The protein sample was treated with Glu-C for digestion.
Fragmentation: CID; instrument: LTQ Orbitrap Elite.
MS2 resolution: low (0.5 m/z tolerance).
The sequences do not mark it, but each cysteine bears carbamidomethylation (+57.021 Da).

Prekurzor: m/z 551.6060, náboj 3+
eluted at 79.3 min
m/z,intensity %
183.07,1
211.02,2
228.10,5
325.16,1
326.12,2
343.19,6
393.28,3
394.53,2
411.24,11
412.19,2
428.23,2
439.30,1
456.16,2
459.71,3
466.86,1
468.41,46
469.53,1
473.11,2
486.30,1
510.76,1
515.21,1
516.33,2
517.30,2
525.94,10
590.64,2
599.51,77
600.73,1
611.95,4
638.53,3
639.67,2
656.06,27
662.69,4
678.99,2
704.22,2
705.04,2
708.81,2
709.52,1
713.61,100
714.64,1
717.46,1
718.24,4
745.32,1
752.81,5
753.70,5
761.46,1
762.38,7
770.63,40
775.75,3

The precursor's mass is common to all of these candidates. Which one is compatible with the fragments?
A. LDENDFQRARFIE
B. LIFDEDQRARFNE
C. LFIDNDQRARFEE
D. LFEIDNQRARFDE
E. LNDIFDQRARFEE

LNDIFDQRARFEE, labeled E.

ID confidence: 99%
Peak labels: {"b2-NH3": 211.02, "b2": 228.10, "b3": 343.19, "a4": 428.23, "y7^2": 468.41, "y8^2": 525.94, "y9^2": 599.51, "y10^2": 656.06, "y11^2": 713.61, "b6": 718.24, "b12^2": 753.70, "y12^2": 770.63}